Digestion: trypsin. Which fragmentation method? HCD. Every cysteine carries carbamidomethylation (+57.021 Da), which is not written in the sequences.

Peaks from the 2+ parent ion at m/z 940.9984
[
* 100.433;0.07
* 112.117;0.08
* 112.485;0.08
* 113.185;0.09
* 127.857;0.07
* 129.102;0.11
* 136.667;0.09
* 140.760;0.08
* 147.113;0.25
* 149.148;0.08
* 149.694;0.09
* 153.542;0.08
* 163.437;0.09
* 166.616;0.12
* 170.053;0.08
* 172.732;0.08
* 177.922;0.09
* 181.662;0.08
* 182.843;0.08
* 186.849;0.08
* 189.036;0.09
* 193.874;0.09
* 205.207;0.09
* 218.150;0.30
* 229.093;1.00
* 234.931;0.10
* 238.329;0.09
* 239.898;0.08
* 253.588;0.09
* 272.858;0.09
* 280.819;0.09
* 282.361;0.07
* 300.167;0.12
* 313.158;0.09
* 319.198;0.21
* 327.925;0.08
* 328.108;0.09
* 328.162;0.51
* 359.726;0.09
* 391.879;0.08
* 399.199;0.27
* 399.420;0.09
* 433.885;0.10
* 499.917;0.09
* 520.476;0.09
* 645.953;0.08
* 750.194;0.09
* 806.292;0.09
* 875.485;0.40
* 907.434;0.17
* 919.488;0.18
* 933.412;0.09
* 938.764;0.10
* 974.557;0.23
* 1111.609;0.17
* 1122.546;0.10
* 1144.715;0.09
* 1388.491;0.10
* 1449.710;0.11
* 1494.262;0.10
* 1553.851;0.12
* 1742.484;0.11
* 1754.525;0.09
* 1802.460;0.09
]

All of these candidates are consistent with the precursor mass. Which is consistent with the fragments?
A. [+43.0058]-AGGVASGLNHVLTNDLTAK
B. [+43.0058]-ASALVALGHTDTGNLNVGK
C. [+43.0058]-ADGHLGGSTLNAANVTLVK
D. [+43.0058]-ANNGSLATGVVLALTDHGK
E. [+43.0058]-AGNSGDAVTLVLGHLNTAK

Best fit: A

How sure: very high, 99%
Fragment assignments:
147.113  y1
218.150  y2
319.198  y3
875.485  y8
974.557  y9
1111.609  y10
229.093  b3
328.162  b4
399.199  b5
907.434  b10
1449.710  b15
129.102  y1-H2O
300.167  a4